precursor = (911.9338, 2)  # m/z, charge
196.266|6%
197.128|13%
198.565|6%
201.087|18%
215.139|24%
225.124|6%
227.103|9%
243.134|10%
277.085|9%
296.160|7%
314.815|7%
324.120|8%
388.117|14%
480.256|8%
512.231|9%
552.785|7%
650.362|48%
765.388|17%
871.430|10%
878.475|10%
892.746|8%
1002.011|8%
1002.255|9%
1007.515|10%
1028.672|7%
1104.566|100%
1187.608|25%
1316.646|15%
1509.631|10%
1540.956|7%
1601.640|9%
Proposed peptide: ELAEEM(ox)PEIDGLFGTR
ID confidence: 0.90
PTMs: oxidation on M6; Chemical formula: C78H123N19O29S; Calculated monoisotopic mass: 1821.8455 Da; Precursor error: +4.1 ppm; Cleavages seen: 7 of 15; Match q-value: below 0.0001; Protein match: Ribosomal protein uS12 methylthiotransferase RimO (rimO, Q8KCL7); Position in protein: 96-111; Measured neutral mass: 1821.853 Da; Residues whose order the peaks leave open: E1-L2, A3-M6, G11-L12, F13-R16
Fragment matches: 480.256 y_4; 650.362 y_6; 765.388 y_7; 878.475 y_8; 1007.515 y_9; 1104.566 y_10; 552.785 y_10^2+; 243.134 b_2; 1187.608 y_11-64; 1316.646 y_12-64; 225.124 b_2-18; 296.160 b_3-18; 215.139 a_2; 201.087 AE internal; 227.103 PE internal; 277.085 EM(ox) internal; 512.231 PEIDG internal

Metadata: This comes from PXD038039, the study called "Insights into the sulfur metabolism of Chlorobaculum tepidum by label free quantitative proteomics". Source organism: Chlorobaculum tepidum TLS. Conditions of this sample: material: whole cell lysate; time: 20 hours post incubation. The proteins were cleaved with trypsin. Fragmentation mode: HCD.